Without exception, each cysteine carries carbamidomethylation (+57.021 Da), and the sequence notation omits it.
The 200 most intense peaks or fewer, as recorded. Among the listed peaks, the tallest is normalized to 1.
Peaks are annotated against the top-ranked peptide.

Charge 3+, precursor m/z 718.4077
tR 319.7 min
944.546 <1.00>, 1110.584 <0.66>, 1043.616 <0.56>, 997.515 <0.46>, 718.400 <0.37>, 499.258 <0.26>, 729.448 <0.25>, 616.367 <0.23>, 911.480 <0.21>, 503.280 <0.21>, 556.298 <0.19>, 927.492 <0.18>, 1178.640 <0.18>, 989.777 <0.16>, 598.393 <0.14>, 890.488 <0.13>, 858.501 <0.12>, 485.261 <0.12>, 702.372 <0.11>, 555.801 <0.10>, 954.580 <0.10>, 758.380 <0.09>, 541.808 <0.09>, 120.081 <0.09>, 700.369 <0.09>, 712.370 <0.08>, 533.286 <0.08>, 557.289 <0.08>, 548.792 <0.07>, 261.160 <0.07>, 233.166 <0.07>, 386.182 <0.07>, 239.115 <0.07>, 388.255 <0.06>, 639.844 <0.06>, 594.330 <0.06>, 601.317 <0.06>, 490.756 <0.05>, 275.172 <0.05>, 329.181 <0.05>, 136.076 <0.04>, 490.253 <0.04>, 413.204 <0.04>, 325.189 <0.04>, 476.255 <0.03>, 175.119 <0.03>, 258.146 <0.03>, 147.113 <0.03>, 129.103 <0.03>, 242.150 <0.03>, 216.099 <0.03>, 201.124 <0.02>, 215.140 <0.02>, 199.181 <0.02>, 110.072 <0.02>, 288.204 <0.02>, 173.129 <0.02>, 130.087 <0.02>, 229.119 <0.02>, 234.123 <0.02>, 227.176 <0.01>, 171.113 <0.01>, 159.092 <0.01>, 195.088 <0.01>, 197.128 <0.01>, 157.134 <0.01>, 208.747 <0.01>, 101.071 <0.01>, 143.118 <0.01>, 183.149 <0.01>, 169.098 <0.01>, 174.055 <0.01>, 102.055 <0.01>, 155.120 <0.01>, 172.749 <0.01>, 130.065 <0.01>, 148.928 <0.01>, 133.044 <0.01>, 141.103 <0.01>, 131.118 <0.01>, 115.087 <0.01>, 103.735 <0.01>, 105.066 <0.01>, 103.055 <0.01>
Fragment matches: y1 = 147.11; y2 = 275.17; y3 = 388.26; y4 = 503.28; y5 = 616.37; y6 = 729.45; y8 = 944.55; y9 = 1043.62; b2 = 239.12; b3 = 386.18; b9 = 997.52; b9²⁺ = 499.26; b10 = 1110.58; b10²⁺ = 555.80; y1-H2O = 129.10; y1-NH3 = 130.09; y2-NH3 = 258.15; b9-H2O²⁺ = 490.25; b12-H2O²⁺ = 639.84; parent³⁺ = 718.40; int SL-CO = 173.13; int LL-CO = 199.18; int SL = 201.12; int SQ = 216.10; int LL = 227.18; int LD = 229.12; int QL = 242.15; int SQL = 329.18; int PSLD = 413.20; Imm-Q = 101.07; Imm-H = 110.07; Imm-F = 120.08; b9-H2O²⁺+i = 490.76
Rank 1: THFKPSLDALVSQLLDIQK
Reliability: 0.99
Alternatives: none
Mods: none
Chemical formula: C98H161N25O29
Intensity explained: 64%
Bond coverage: 11 of 18
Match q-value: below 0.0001
Protein: Uncharacterized protein (BN1205_053000, B9QHE3)
Species: Toxoplasma gondii
Stretches of unproven order: T1-H2, K4-A9, S12-Q13

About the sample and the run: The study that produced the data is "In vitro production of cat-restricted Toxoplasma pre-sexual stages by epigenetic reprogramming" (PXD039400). Organisms in this study: Homo sapiens and Toxoplasma gondii RH. Digestion of the proteins employed trypsin. The instrument used was Q Exactive HF.